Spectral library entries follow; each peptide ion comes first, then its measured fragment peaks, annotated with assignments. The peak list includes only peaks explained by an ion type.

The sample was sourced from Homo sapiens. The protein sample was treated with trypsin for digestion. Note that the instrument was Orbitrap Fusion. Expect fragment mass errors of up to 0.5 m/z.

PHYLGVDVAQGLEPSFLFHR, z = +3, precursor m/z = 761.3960
1. m/z 136.21 (I=9) "Imm-Y"
2. m/z 175.15 (I=18) "y1"
3. m/z 235.06 (I=37) "b2"
4. m/z 312.14 (I=13) "y2"
5. m/z 391.66 (I=10) "b7 2+"
6. m/z 398.24 (I=13) "b3"
7. m/z 441.44 (I=9) "b8 2+"
8. m/z 452.27 (I=21) "y7 2+"
9. m/z 459.32 (I=13) "y3"
10. m/z 541.14 (I=12) "b10 2+"
11. m/z 572.32 (I=17) "y4"
12. m/z 719.47 (I=16) "y5"
13. m/z 782.33 (I=45) "b7 or b15 2+"
14. m/z 806.56 (I=26) "y6"
15. m/z 881.50 (I=36) "b8"
16. m/z 882.47 (I=15) "b8 isotope"
17. m/z 886.56 (I=11) "y16 2+ or y7-NH3"
18. m/z 903.51 (I=100) "y7"
19. m/z 904.53 (I=42) "y7 isotope"
20. m/z 952.53 (I=15) "b9"
21. m/z 1015.55 (I=9) "y8-NH3 or y18-H2O 2+"
22. m/z 1032.56 (I=31) "y8"
23. m/z 1033.63 (I=19) "y8 isotope"
24. m/z 1137.65 (I=13) "b11"
25. m/z 1138.82 (I=11) "b11 isotope"
26. m/z 1202.70 (I=34) "y10"
27. m/z 1203.75 (I=20) "y10 isotope"
Chance of being right: 0.99